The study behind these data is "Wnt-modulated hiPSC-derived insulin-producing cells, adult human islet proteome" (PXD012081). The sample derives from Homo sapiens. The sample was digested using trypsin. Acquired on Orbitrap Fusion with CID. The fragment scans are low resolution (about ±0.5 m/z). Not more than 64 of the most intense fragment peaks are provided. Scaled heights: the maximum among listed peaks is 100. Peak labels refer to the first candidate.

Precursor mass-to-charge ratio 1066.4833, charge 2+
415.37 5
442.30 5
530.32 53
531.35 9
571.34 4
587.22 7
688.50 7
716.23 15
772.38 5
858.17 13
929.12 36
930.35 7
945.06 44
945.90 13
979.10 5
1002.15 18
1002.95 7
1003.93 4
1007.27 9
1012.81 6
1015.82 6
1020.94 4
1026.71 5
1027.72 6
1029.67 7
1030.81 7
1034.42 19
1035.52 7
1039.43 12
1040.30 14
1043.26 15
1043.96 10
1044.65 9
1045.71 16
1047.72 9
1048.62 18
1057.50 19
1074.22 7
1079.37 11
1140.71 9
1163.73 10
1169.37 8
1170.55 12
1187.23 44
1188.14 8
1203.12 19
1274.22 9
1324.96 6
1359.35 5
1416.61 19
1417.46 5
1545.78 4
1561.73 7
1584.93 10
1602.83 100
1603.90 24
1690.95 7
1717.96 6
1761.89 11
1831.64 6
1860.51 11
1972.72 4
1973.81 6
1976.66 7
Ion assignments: 442.30 y4, 571.34 y5 +E, 858.17 y8 +GTE, 929.12 y9 +A, 1187.23 y11 +EE, 1359.35 y13 +GD, 1416.61 y14 +G, 1602.83 y16 +GE, 1831.64 y18 +ND, 587.22 b4, 716.23 b5 +E, 945.06 b8 +GGD, 1074.22 b9 +E, 1203.12 b10 +E, 1274.22 b11 +A, 1860.51 b17, 1040.30 y10-18, 1169.37 y11-18, 1057.50 prec-18^2+, 945.90 b8 isotope, 1188.14 y11 isotope, 1417.46 y14 isotope, 1603.90 y16 isotope
Sequence: [+229.1629]-ANDGEGGDEEAGTEEAVPR
Assignment confidence: 99%
Chemical formula: C82[13C]4H135N24[15N]O38
Theoretical neutral mass: 2130.9504 Da
Precursor error: +0.8 ppm
Backbone bonds with an ion: 12 of 18
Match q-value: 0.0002
Protein's organism: Homo sapiens
Measured neutral mass: 2130.952 Da
Order not fixed by the main ion series: N2-D3, G7-D8, G12-E14, A16-V17, P18-R19